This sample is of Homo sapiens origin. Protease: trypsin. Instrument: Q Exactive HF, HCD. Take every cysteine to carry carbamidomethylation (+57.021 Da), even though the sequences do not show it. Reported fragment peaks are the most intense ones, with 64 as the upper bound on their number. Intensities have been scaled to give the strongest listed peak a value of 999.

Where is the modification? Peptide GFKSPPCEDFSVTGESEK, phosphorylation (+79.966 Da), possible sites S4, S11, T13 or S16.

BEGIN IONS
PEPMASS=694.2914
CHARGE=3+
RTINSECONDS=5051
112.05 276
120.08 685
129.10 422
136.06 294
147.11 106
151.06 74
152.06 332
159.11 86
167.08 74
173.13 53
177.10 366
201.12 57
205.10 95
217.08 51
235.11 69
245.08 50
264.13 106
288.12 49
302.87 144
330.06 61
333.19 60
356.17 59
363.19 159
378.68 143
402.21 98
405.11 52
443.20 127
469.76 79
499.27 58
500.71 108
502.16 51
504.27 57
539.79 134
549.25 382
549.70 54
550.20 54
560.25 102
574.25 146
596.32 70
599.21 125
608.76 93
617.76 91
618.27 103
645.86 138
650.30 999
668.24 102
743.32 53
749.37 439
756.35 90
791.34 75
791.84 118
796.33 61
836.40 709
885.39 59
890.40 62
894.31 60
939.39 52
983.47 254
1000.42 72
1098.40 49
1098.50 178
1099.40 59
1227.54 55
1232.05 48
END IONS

Putting the modification on S4 matches y8 at 836.40, y9 at 983.47 and y10 at 1098.50; putting it on S11 does not. S4 accounts for y6 at 650.30, y7 at 749.37 and y8 at 836.40, which T13 cannot do. The assignment to S4 agrees with y6 at 650.30, y7 at 749.37 and y8 at 836.40, while the assignment to S16 does not. The location is S4: GFKS[+79.9663]PPCEDFSVTGESEK.

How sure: near certain, 99%
Interpreted peaks: 147.11: y1 | 363.19: y3 | 549.25: y5 | 650.30: y6 | 749.37: y7 | 836.40: y8 | 983.47: y9 | 1098.50: y10 | 1227.54: y11 | 791.34: y14²⁺ | 205.10: b2 | 333.19: b3 | 1098.40: b9 | 549.70: b9²⁺ | 129.10: y1-H2O | 402.21: b4-H3PO4 | 499.27: b5-H3PO4 | 596.32: b6-H3PO4 | 756.35: b7-H3PO4 | 378.68: b7-H3PO4²⁺ | 885.39: b8-H3PO4 | 443.20: b8-H3PO4²⁺ | 1000.42: b9-H3PO4 | 500.71: b9-H3PO4²⁺ | 574.25: b10-H3PO4²⁺ | 617.76: b11-H3PO4²⁺ | 177.10: a2 | 173.13: int. VT-CO | 201.12: int. VT | 217.08: int. ES | 235.11: int. FS | 245.08: int. ED | 288.12: int. TGE | 405.11: int. CED | 502.16: int. PCED | 599.21: int. PPCED | 120.08: immonium F | 550.20: b9²⁺+i | 618.27: b11-H3PO4²⁺+i | 791.84: y14²⁺+i | 1099.40: b9+i